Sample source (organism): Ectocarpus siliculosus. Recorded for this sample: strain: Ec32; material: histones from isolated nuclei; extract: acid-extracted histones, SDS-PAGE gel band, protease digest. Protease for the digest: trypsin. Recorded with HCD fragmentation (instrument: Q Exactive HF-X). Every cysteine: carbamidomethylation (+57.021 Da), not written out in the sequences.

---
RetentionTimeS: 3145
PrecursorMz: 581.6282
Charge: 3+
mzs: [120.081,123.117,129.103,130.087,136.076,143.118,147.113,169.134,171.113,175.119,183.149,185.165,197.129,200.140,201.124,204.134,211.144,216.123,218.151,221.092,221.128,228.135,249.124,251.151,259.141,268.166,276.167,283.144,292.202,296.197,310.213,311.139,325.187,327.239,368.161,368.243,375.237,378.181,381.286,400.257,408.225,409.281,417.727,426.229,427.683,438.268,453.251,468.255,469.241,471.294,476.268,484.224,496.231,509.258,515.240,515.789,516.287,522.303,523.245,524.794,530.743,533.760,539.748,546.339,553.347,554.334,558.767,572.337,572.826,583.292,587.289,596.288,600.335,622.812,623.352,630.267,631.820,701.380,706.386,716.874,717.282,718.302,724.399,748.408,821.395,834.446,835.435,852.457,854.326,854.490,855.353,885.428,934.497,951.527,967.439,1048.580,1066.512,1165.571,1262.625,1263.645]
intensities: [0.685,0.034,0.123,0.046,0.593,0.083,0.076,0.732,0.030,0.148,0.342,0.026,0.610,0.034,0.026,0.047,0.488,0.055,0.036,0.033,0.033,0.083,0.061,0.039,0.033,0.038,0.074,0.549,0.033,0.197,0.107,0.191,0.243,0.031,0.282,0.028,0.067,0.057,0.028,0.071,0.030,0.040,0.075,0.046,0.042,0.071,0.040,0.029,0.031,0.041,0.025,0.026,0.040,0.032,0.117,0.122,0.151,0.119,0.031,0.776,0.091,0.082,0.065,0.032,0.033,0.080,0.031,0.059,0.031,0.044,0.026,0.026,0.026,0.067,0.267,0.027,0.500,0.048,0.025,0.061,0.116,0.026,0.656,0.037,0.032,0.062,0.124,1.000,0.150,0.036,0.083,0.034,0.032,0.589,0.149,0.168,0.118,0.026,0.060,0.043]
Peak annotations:
y1 +K	147.113
y2 +A	218.151
y3 +C	378.181
y4 +H	515.240
y5 +D	630.267
y7^2 +HS	427.683
y8 +L	967.439
y8^2	484.224
y9 +V	1066.512
y9^2	533.760
y10 +V	1165.571
y10^2	583.292
y11 +P	1262.625
y11^2	631.820
y13^2 +GI	716.874
b2 +FY	311.139
b3 +G	368.161
y1-18	129.103
y1-17	130.087
y2-18	200.140
y2-17	201.124
y11-18^2	622.812
a2	283.144
int GIP	268.166
int PVV	296.197
int IPV	310.213
int IPVV	409.281
int PVVLH	546.339
imm(F)	120.081
imm(Y)	136.076
Ranked matches:
#1 FYGIPVVLHSDHCAK (confident)
Molecular formula: C80H119N21O21S; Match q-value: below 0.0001; From protein: fructose-bisphosphate aldolase (Esi_0138_0072, D7FJY2); Species: Ectocarpus siliculosus; Neutral mass: 1741.863 Da
Likely also present: HLGHHYVM[Oxidation]SLLTGYTEAPVGK, charge 4, m/z 582.30; its peaks: y2 204.134, b2 251.151, y4 400.257, y5 471.294, y6 600.335, y7 701.380